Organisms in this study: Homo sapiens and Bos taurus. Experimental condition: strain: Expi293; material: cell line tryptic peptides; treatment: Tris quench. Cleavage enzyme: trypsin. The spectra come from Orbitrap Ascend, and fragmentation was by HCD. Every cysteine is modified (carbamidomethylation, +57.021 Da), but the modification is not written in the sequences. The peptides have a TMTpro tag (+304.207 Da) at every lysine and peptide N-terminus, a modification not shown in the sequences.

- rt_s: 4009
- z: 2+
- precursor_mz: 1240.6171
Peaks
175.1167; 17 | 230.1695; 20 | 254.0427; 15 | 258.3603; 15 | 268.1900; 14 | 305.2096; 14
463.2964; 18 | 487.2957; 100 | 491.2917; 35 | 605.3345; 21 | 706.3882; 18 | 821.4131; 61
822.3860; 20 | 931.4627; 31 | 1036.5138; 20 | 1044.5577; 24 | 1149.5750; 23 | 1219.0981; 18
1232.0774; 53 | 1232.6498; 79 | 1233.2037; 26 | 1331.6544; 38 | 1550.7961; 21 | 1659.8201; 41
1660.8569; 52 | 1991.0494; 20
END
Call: WNTDNTLGTEITVEDQLAR
Estimated confidence: near certain
Modifications: only the fixed ones | Chemical formula: C100[13C]7H171N27[15N]2O38 | Calculated monoisotopic mass: 2479.2515 Da | Precursor mass error: -12.9 ppm | Share of listed intensity explained: 55% | Backbone bonds with an ion: 10 of 18 | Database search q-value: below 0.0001 | Residues the ladder does not order: N5-T6, G8-E10, T12-D15, Q16-A18
Marked peaks: {"175.1167": "y1", "463.2964": "a1", "487.2957": "y4", "491.2917": "b1", "605.3345": "b2", "706.3882": "b3", "821.4131": "b4", "931.4627": "y8", "1036.5138": "b6", "1044.5577": "y9", "1149.5750": "b7", "1331.6544": "y12", "1659.8201": "y15"}